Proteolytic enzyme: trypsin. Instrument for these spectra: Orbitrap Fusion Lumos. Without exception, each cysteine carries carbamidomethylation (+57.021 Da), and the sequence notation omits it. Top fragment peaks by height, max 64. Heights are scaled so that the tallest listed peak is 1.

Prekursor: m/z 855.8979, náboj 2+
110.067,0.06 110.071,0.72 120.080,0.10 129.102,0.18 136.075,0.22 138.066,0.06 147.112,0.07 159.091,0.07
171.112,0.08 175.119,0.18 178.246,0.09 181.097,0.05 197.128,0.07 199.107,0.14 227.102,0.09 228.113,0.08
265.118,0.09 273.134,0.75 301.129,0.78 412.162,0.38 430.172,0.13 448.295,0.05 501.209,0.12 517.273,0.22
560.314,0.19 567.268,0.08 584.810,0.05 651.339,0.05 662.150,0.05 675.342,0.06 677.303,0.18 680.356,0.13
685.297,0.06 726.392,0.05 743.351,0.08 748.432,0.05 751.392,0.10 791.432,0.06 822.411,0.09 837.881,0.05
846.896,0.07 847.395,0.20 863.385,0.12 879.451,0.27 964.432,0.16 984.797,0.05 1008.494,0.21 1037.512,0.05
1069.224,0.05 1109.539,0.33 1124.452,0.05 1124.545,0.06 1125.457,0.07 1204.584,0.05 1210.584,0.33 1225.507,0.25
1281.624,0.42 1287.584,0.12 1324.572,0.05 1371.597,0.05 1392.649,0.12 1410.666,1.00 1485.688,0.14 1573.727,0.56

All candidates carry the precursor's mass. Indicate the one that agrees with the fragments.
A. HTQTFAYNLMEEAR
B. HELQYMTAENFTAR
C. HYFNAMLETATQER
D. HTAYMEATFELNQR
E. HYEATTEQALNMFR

Best fit: E
Count of matched b and y ions: 2 for A, 2 for B, 4 for C, 2 for D and 14 for E.

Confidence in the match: 99%
Ion assignments: y(1) (175.119); y(4) (567.268); y(5) (680.356); y(6) (751.392); y(7) (879.451); y(8) (1008.494); y(9) (1109.539); y(10) (1210.584); y(11) (1281.624); y(12) (1410.666); y(13) (1573.727); b(2) (301.129); b(3) (430.172); b(4) (501.209); y(12)-H2O (1392.649); b(3)-H2O (412.162); b(6)-H2O (685.297); b(12)-H2O (1371.597); a(2) (273.134); precursor-H2O²⁺ (846.896); immonium H (110.071); immonium F (120.080); immonium Y (136.075)